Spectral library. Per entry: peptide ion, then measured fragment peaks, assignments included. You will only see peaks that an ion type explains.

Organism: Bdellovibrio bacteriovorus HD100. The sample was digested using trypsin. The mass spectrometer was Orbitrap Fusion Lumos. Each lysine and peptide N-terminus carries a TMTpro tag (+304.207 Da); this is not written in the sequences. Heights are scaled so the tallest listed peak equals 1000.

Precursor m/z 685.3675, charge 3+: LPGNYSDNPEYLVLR
136.075[378] imm Y
175.118[81] y1
199.107[45] PE-CO internal
227.102[65] PE internal
269.124[108] PGN internal
271.175[25] y2-NH3
288.202[66] y2
305.214[78] cleaved tag
387.270[94] y3
390.165[52] PEY internal
390.303[159] a1
418.297[1000] b1
445.260[113] y7^2+
500.354[139] y4
503.248[44] PEYL internal
572.371[184] b3
602.317[23] PEYLV internal
634.246[40] PGNYSD internal
663.417[319] y5
774.449[98] y6-H2O
792.459[163] y6
821.482[33] a5
849.480[63] b5
871.503[31] y7-H2O
872.488[24] y7-NH3
889.511[602] y7
936.513[15] b6
986.525[35] y8-NH3
1003.555[142] y8
1034.515[14] b7-NH3
1051.535[49] b7
1101.559[23] y9-NH3
1118.582[132] y9
1148.553[14] b8-NH3
1165.584[41] b8
1188.586[43] y10-NH3
1205.612[125] y10
1368.672[15] y11
P(correct): 0.99

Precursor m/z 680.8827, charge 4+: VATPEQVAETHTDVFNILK
120.081[212] imm F
227.102[51] PE internal
262.118[32] FN internal
282.705[35] y2^2+
305.214[63] cleaved tag
355.161[95] PEQ internal
376.287[34] a1
404.282[172] b1
451.319[1000] y1
475.319[109] b2
558.356[64] b3-H2O
564.403[721] y2
576.367[401] b3
677.487[70] y3
725.386[28] b11-H2O^2+
734.391[36] b11^2+
784.914[66] b12^2+
791.530[34] y4
802.462[96] b5
842.427[404] b13^2+
891.961[290] b14^2+
930.520[78] b6
965.496[143] b15^2+
1013.513[27] b16-H2O^2+
1022.518[220] b16^2+
1029.583[44] b7
1100.626[25] b8
1229.667[55] b9
1330.718[51] b10
P(correct): 0.99